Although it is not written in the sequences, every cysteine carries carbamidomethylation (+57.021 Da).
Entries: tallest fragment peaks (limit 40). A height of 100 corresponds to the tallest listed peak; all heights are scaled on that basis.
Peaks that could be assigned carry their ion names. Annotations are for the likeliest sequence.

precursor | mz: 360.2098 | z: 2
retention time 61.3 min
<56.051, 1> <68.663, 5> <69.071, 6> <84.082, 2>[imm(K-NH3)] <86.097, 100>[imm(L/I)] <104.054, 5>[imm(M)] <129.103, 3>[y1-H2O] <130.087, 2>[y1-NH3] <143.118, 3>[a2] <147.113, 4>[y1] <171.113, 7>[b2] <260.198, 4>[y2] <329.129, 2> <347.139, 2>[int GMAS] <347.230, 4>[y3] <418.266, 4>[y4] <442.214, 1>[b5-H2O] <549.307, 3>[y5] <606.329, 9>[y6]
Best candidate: IGMASLK [99%]
Modified residues: none | Chemical formula: C31H58N8O9S | Calculated mass: 718.4047 Da | Matched intensity: 92% | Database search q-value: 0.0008 | Observed mass: 718.405 Da

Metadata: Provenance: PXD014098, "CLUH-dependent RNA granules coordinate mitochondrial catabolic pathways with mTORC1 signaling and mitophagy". The sample was obtained from Mus musculus. Sample details: material: primary hepatocytes; genotype: liver-specific Cluh knockout. The digestion used trypsin. Note that the data were acquired on Q Exactive with HCD fragmentation.